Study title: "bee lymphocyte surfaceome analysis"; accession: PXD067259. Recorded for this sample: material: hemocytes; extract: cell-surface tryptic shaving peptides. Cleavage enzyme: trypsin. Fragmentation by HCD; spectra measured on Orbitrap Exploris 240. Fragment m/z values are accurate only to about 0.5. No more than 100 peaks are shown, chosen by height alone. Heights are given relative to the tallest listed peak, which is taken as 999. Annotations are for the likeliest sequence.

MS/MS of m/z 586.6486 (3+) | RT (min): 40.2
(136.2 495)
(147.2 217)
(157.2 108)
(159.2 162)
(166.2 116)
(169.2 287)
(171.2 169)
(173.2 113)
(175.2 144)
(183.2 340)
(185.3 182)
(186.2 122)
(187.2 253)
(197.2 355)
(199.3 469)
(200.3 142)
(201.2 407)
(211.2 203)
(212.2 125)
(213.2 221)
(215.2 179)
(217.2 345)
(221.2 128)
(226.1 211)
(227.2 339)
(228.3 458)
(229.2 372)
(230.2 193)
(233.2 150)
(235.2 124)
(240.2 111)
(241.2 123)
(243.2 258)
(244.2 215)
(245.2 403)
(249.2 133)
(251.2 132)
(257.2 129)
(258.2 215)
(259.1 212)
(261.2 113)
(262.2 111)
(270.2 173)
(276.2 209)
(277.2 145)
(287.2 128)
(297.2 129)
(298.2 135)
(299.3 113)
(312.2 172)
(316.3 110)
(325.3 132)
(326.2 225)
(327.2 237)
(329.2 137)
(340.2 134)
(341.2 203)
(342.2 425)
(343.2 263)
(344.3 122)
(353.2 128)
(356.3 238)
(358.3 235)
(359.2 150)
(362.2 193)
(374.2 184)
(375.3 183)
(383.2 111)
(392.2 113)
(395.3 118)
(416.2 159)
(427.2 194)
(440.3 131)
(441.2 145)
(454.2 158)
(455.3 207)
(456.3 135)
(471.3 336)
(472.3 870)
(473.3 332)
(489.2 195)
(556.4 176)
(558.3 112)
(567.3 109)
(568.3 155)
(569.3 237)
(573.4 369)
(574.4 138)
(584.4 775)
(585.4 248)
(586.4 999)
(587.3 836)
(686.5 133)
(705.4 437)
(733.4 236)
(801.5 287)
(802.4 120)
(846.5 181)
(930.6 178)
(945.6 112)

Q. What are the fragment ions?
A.
147.2  y1
215.2  a2
226.1  b2-NH3
243.2  b2
258.2  y2-H2O
276.2  y2
340.2  b3-H2O
341.2  b6++ or b3-NH3
358.3  b3
375.3  y3
454.2  b4-NH3 or y4-H2O
455.3  y4-NH3
471.3  b4
472.3  y4
473.3  y4 isotope
556.4  y5-NH3 or a5
567.3  b5-NH3
573.4  y5
574.4  y5 isotope
584.4  b5
585.4  b5 isotope
686.5  y6
801.5  y7
802.4  y7 isotope
930.6  y8

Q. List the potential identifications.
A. KNDILPFEDITPVEK [0.99]

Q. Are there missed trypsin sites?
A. 1 found, after K1.

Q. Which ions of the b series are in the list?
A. b2, b3, b4 and b5.

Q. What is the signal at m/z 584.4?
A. m/z 584.4 represents b5, namely the first 5 residues (KNDIL), charge 1+.